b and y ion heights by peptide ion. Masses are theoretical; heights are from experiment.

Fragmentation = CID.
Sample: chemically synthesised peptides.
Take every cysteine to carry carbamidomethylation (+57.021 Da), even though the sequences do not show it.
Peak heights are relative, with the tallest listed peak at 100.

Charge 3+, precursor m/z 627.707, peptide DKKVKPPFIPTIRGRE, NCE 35
181.095 1 y3(2+)
236.150 1 b4(2+)
244.129 4 b2
259.146 3 y4(2+)
300.197 1 b5(2+)
304.162 1 y2
361.183 2 y3
366.212 1 y6(2+)
372.224 5 b3
397.250 1 b7(2+)
414.738 2 y7(2+)
471.280 20 y8(2+)
471.293 20 b4
517.284 3 y4
527.326 10 b9(2+)
544.814 7 y9(2+)
575.853 6 b10(2+)
593.341 14 y10(2+)
599.388 13 b5
626.377 1 b11(2+)
630.368 1 y5
641.867 100 y11(2+)
682.919 4 b12(2+)
696.440 5 b6
705.914 65 y12(2+)
731.416 3 y6
755.449 72 y13(2+)
789.480 3 b14(2+)
793.493 4 b7
819.496 34 y14(2+)
828.469 6 y7
867.531 18 b15(2+)
883.544 2 y15(2+)
940.561 2 b8
941.553 4 y8
1053.646 1 b9
1088.621 1 y9
1150.698 1 b10
1185.674 1 y10
1251.746 1 b11
1282.727 1 y11

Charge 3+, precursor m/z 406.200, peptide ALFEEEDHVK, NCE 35
123.594 1 y2(2+)
147.113 3 y1
185.128 100 b2
192.124 1 y3(2+)
246.181 2 y2
249.637 9 y4(2+)
314.158 4 y5(2+)
332.197 7 b3
378.680 14 y6(2+)
383.240 3 y3
461.239 2 b4
486.209 1 b8(2+)
535.743 2 b9(2+)
573.277 26 y9(2+)
590.282 1 b5
627.310 5 y5
719.325 1 b6
756.352 18 y6
834.352 1 b7
885.395 1 y7
971.411 1 b8

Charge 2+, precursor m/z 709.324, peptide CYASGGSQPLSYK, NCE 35
310.176 12 y2
324.101 23 b2
395.138 58 b3
397.208 22 y3
411.721 1 y7(2+)
440.232 1 y8(2+)
468.743 1 y9(2+)
482.170 19 b4
510.292 2 y4
512.259 1 y10(2+)
539.192 7 b5
547.777 2 y11(2+)
596.213 4 b6
607.345 79 y5
629.309 2 y12(2+)
683.245 8 b7
735.404 11 y6
811.304 28 b8
822.436 17 y7
879.457 28 y8
908.357 1 b9
936.479 71 y9
1021.441 21 b10
1023.511 100 y10
1094.548 84 y11
1108.473 20 b11
1257.611 1 y12
1271.536 10 b12

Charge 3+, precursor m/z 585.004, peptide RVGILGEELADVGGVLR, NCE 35
175.119 3 y1
194.139 1 y3(2+)
222.650 1 y4(2+)
251.161 1 y5(2+)
256.177 1 b2
270.187 1 b5(2+)
288.203 11 y2
300.695 3 y6(2+)
313.198 1 b3
358.208 1 y7(2+)
363.219 1 b7(2+)
387.271 6 y3
393.727 2 y8(2+)
426.282 3 b4
427.740 4 b8(2+)
444.293 51 y4
450.269 3 y9(2+)
484.282 17 b9(2+)
501.314 88 y5
514.790 1 y10(2+)
519.801 32 b10(2+)
539.366 3 b5
577.314 15 b11(2+)
579.312 1 y11(2+)
596.388 1 b6
600.383 13 y6
607.822 1 y12(2+)
626.848 80 b12(2+)
655.359 100 b13(2+)
664.364 1 y13(2+)
683.870 8 b14(2+)
715.410 28 y7
720.906 1 y14(2+)
725.430 3 b7
733.404 35 b15(2+)
749.417 1 y15(2+)
786.447 14 y8
789.946 60 b16(2+)
798.951 1 y16(2+)
854.473 6 b8
899.531 2 y9
967.557 3 b9
1028.573 1 y10
1038.594 2 b10
1153.621 3 b11
1252.690 1 b12
1309.711 1 b13
1366.733 1 b14

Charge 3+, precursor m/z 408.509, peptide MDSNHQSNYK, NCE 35
147.113 1 y1
212.613 1 y3(2+)
247.075 10 b2
293.108 4 b5(2+)
310.176 2 y2
320.158 2 y5(2+)
334.107 1 b3
357.137 4 b6(2+)
388.688 5 y6(2+)
424.219 1 y3
445.709 1 y7(2+)
489.225 41 y8(2+)
511.251 7 y4
539.206 7 b9(2+)
546.739 100 y9(2+)
585.209 2 b5
639.310 3 y5
776.369 1 y6
914.342 1 b8